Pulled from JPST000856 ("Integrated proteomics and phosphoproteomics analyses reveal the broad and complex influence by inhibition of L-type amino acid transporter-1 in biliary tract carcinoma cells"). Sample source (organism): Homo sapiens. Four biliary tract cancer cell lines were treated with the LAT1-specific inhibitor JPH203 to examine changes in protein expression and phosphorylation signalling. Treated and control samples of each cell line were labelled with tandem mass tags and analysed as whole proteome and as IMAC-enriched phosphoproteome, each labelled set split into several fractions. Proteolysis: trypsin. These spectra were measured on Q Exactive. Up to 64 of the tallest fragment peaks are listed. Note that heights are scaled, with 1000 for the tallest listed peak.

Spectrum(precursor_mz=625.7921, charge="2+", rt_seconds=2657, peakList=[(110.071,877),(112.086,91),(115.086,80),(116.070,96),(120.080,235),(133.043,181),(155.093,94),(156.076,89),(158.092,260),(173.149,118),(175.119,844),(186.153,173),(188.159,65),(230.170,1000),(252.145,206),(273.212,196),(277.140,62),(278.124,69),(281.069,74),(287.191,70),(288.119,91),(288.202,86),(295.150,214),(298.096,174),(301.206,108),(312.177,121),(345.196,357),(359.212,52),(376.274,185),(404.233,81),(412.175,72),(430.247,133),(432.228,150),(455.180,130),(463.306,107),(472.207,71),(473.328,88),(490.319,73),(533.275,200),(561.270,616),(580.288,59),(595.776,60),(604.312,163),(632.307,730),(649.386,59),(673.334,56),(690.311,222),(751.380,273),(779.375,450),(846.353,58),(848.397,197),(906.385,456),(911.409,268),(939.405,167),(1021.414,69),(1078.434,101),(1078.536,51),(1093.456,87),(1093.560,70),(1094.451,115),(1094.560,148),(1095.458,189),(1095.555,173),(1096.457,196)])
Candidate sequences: {"[+229.1629]-DSEAFC[+57.0215]HR": "99%"}
Mods: a TMT 6/10/11-plex tag on the N-terminus and carbamidomethylation on C6; Calculated mass: 1249.5713 Da; Intensity explained: 68%; Species: Homo sapiens; Observed mass: 1249.570 Da; Order taken from the database: none
Assigned peaks:
ion	m/z
y1	175.119
y2	312.177
y3	472.207
y5	690.311
y7	906.385
b1	345.196
b2	432.228
b3	561.270
b4	632.307
b5	779.375
b6	939.405
y1-NH3	158.092
y2-NH3	295.150
y3-NH3	455.180
a2	404.233
a3	533.275
a4	604.312
a5	751.380
a6	911.409
internal SEA	288.119
internal C[+57.0215]H	298.096
imm H	110.071
imm R-NH3	112.086
imm F	120.080
imm C(cam)	133.043
cleaved tag	230.170